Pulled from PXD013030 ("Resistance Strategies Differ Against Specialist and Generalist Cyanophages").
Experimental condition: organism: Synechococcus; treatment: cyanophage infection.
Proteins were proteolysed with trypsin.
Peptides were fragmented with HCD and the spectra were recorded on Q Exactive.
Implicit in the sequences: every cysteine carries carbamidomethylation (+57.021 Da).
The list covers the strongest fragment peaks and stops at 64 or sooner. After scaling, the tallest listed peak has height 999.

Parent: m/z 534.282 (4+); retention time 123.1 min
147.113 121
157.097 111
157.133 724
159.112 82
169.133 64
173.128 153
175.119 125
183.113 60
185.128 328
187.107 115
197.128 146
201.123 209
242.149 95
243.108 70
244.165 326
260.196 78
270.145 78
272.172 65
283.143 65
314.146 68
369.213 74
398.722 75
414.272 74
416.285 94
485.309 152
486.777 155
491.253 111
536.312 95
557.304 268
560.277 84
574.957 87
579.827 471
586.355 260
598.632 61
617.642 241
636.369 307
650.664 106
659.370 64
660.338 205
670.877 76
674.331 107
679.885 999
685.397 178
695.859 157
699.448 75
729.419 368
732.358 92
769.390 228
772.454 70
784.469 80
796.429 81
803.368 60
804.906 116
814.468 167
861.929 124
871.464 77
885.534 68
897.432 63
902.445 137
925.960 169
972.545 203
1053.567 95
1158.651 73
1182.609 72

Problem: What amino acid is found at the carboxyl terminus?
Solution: Lysine, symbol K.

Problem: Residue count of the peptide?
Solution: Residue count: 21.

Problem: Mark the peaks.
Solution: y1 +K = 147.11, y2 +L = 260.20, y4 +GV = 416.29, y6 +QD = 659.37, y7 +H = 796.43, y7^2 = 398.72, y10 +SGI = 1053.57, y11 +E = 1182.61, y12^2 +H = 660.34, y13^2 +A = 695.86, y14^2 +F = 769.39, y15^2 +A = 804.91, y16^2 +N = 861.93, y16^3 = 574.96, y17^3 +A = 598.63, y18^2 +G = 925.96, y18^3 = 617.64, y19^3 +V = 650.66, b2 +AI = 185.13, a2 = 157.13, internal GAN = 243.11, internal GANA = 314.15

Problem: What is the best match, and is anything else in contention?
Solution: AIVGANAFAHESGIHQDGVLK
Probability correct: 99%
Looks chimeric with: AAVSLSVSTVKPLGDR (3+), giving y1 = 175.12, b3 = 242.15, y5 = 557.30, y6 = 685.40, y7 = 784.47, y9 = 972.55, y11 = 1158.65